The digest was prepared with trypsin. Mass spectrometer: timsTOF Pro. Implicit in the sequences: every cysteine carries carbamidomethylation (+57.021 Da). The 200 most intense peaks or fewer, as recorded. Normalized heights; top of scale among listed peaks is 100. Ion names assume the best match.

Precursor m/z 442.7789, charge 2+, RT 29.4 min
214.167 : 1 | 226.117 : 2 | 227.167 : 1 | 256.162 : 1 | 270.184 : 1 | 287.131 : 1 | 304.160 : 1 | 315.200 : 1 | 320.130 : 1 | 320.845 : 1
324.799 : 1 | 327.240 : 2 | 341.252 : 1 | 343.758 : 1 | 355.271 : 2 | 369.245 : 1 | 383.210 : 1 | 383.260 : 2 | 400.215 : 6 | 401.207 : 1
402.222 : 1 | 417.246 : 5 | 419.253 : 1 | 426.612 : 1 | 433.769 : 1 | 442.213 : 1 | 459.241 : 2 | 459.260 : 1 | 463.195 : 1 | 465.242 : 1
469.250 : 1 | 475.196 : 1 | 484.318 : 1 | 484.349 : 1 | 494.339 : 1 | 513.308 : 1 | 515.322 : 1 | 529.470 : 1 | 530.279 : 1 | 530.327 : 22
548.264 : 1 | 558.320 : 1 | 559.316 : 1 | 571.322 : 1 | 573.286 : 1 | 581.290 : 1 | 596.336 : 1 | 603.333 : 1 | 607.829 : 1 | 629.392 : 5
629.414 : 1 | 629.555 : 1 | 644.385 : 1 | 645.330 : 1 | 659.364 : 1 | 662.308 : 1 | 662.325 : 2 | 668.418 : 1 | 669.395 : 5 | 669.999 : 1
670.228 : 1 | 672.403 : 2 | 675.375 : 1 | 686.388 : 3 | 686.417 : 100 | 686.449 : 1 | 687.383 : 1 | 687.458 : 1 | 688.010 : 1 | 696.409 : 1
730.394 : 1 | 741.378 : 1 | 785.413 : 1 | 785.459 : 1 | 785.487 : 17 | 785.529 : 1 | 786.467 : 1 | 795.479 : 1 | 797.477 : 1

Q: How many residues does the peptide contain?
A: Residue count: 8.

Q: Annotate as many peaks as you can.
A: 256.162 b3, 287.131 y2-NH3, 304.160 y2, 315.200 y5^2+, 369.245 internal VGVI, 400.215 y3-NH3, 417.246 y3, 433.769 precursor-H2O^2+, 513.308 y4-NH3, 530.327 y4, 629.392 y5, 669.395 y6-NH3, 686.417 y6, 785.487 y7

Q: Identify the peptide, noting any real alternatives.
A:
#1 VVGVILER	0.99

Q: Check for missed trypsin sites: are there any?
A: Missed sites: 0.

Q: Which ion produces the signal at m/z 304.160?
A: m/z: 304.160 | Ion: y2 | Description: the last 2 residues (ER), charge 1+

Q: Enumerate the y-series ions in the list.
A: y2, y3, y4, y5, y6 and y7.